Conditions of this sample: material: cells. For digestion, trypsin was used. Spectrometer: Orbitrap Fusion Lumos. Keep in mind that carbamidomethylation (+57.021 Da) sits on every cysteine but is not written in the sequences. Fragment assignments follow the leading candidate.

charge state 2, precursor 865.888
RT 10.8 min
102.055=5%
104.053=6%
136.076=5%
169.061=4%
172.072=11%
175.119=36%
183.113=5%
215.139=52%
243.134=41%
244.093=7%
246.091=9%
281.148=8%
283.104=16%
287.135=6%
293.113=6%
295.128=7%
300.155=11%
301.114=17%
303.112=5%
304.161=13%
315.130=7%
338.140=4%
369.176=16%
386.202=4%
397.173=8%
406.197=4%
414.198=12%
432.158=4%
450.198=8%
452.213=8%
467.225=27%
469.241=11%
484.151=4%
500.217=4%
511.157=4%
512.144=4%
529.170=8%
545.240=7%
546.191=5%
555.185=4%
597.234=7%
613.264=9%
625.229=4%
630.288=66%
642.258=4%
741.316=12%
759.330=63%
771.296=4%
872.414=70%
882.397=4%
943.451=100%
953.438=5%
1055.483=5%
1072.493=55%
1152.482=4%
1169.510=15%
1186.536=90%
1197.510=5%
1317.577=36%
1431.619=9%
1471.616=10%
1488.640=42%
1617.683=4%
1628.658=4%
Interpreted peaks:
102.06: E immonium
104.05: M immonium
136.08: Y immonium
172.07: internal-GN
175.12: y1
215.14: a2
243.13: b2
244.09: internal-NE
246.09: internal-NM
283.10: internal-EGN-H2O
287.14: y2-NH3
293.11: internal-EY
300.16: b3
301.11: internal-EGN
303.11: internal-GNM
304.16: y2
315.13: internal-NEA
386.20: a4
397.17: b4-NH3
406.20: internal-LEY
414.20: b4
450.20: y3-NH3
467.23: y3
545.24: b5
613.26: y4-NH3
630.29: y4
642.26: b6-NH3
741.32: y5-H2O
759.33: y5
771.30: b7-NH3
872.41: y6
943.45: y7
1072.49: y8
1169.51: y9-NH3
1186.54: y9
1317.58: y10
1431.62: y11
1471.62: y12-NH3
1488.64: y12
1617.68: y13
Candidate: LEGNMNEALEYYER (0.99)
Molecular formula: C74H111N19O27S; Share of listed intensity explained: 87%; Observed mass: 1729.761 Da; Stretches of unproven order: none